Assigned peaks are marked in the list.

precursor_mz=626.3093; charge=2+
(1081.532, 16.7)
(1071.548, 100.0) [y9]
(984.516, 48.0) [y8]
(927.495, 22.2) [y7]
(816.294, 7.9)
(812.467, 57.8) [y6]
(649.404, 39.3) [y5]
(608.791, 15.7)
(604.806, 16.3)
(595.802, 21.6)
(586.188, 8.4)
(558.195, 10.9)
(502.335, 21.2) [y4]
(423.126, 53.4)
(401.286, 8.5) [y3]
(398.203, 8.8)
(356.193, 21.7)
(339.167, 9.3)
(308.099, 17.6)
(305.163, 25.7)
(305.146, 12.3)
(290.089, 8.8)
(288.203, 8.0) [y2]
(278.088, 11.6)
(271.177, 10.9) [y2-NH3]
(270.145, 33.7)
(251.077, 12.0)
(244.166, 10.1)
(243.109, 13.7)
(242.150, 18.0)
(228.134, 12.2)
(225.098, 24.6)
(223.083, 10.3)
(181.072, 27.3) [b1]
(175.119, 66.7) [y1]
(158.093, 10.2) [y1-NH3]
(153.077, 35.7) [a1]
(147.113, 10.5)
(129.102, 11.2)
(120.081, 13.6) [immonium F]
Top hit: (+43.01)-HSGDYFTLLR
Assignment confidence: high
Runners-up: none found
Chemical formula: C56H82N16O17
Calculated mass: 1250.6044 Da
Organism: Homo sapiens
Measured neutral mass: 1250.604 Da
Stretches of unproven order: none

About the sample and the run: The sample originates from Homo sapiens. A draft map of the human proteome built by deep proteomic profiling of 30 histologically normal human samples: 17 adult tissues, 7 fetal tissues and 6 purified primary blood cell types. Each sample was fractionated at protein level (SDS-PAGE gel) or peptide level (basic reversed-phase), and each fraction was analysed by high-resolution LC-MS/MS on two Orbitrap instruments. Recorded for this sample: clinical group: histologically normal; time: adult; material: CD4+ T cells; extract: basic reversed-phase peptide fractionation; method: basic reversed-phase fractionation, LTQ Orbitrap Elite; fraction: 19. Protease used: trypsin. Fragmentation was done with HCD.